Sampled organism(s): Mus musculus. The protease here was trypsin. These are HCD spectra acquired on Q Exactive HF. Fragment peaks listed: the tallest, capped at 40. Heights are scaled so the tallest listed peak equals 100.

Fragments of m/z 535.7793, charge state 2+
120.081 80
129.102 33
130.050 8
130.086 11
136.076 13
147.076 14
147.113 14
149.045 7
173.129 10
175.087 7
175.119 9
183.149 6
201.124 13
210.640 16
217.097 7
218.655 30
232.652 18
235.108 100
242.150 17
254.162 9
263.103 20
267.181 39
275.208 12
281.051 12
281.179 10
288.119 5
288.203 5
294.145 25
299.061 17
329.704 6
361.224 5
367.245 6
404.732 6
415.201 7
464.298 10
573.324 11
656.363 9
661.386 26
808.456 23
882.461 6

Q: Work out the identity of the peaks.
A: 120.081 is imm F, 129.102 is y1-18, 130.086 is y1-17, 147.113 is y1, 173.129 is internal TV-28, 201.124 is internal TV, 235.108 is a2, 263.103 is b2, 275.208 is y2, 288.119 is internal GET, 404.732 is y7^2, 661.386 is y6, 808.456 is y7

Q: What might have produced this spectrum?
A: DFFGETVKK - 0.99

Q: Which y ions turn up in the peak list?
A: y1, y2, y6 and y7.

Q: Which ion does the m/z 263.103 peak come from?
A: mz=263.103; ion=b2; description=the first 2 residues (DF), charge 1+

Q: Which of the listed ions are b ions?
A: b2.